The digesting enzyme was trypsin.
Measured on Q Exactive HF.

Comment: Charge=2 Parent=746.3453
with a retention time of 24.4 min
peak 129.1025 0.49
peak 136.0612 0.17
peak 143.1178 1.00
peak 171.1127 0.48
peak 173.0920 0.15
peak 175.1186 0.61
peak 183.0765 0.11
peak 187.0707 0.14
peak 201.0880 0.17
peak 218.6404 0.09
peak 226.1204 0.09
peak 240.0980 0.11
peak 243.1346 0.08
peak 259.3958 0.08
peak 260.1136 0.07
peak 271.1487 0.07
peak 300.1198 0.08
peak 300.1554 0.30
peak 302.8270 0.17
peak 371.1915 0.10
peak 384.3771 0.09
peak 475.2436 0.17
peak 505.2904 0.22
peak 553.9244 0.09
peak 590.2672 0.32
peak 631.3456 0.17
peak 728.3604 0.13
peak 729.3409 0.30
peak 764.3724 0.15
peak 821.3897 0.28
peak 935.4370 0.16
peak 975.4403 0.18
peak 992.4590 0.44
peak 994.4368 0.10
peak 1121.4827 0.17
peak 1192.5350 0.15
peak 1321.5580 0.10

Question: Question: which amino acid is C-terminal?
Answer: Residue: arginine (R).

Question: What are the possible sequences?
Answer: GIEAEGNGGSDAMKR, probability 99%

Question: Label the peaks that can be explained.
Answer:
a2: 143.1178
b2: 171.1127
int. EA-CO: 173.0920
y1: 175.1186
int. EA-H2O: 183.0765
int. EG: 187.0707
int. EA: 201.0880
int. IE: 243.1346
b3: 300.1554
b4: 371.1915
y4: 505.2904
y7: 764.3724
y8: 821.3897
y9: 935.4370
y10-NH3: 975.4403
y10: 992.4590
y11: 1121.4827
y12: 1192.5350
y13: 1321.5580

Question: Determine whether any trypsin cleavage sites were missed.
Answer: 1 in total, after K14.

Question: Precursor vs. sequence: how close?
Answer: The calculated m/z equals 746.3465; accordingly, the error equals -1.5 ppm.